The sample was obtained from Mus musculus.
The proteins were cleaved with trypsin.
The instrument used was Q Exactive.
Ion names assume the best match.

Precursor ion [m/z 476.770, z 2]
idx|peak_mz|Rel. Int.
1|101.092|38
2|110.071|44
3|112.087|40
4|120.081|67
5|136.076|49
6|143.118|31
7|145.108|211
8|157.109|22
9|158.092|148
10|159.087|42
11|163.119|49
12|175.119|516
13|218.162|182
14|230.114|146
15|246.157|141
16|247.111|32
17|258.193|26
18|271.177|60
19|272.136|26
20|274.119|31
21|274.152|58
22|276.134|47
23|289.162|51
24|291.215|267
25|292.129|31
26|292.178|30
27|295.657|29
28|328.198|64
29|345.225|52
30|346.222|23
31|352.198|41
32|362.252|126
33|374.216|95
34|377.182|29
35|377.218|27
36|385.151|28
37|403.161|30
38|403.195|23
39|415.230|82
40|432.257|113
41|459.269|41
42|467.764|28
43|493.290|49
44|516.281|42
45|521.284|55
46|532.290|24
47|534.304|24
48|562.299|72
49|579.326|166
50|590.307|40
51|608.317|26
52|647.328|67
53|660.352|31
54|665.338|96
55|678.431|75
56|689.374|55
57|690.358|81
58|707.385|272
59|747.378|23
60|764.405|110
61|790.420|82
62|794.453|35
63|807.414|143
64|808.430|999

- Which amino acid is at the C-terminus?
  That is arginine (R).

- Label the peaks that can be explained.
  175.119 → y1 +R
345.225 → y3 +GL
432.257 → y4 +S
579.326 → y5 +F
707.385 → y6 +Q
246.157 → b1 +(itraq4)-T
374.216 → b2 +Q
521.284 → b3 +F
608.317 → b4 +S
665.338 → b5 +G
157.109 → y1-H2O
158.092 → y1-NH3
271.177 → y2-NH3
328.198 → y3-NH3
415.230 → y4-NH3
562.299 → y5-NH3
689.374 → y6-H2O
690.358 → y6-NH3
590.307 → b4-H2O
647.328 → b5-H2O
218.162 → a1
346.222 → a2
493.290 → a3
467.764 → p-H2O^2
274.119 → internal FSG-H2O
276.134 → internal QF
292.129 → internal FSG
112.087 → imm. R-NH3
120.081 → imm. F
145.108 → whole tag

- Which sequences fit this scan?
  (itraq4)-TQFSGLR
Confidence in the match: firm